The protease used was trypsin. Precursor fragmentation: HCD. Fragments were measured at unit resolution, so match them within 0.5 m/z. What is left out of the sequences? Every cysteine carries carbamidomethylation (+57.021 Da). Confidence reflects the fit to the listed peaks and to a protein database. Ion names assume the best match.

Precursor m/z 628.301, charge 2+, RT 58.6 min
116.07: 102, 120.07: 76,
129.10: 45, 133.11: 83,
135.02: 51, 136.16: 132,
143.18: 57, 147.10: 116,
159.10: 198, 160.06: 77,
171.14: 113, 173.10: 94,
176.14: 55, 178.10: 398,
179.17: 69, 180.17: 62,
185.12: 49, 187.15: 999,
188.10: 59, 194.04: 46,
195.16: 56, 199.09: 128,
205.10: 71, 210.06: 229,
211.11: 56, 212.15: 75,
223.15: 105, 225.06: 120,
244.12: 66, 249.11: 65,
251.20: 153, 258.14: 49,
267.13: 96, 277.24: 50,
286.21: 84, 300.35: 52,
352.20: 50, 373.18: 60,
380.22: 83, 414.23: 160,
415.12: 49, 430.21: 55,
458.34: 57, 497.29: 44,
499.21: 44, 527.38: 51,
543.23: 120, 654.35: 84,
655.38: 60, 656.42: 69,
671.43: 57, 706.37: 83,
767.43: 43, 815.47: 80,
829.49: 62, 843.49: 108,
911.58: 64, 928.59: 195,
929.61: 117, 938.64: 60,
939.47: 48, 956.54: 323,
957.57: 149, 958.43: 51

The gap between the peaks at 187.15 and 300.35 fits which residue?
The separation is 113.20, consistent with leucine or isoleucine (L/I) at residue mass 113.08.

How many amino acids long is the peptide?
11 residues in total.

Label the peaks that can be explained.
m/z 187.15: y2+
m/z 300.35: y3+
m/z 171.14: b2+
m/z 286.21: b3+
m/z 414.23: b4+
m/z 543.23: b5+
m/z 956.54: b8+
m/z 143.18: a2+
m/z 258.14: a3+
m/z 120.07: Imm-F
m/z 415.12: b4+ isotope
m/z 957.57: b8+ isotope

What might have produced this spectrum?
1. IGDQEFEHLPA	near certain

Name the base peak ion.
The peak at m/z 187.15 belongs to y2+, i.e. the last 2 residues (PA), charge 1+.

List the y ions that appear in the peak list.
y2 and y3.

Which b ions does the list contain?
b2, b3, b4, b5 and b8.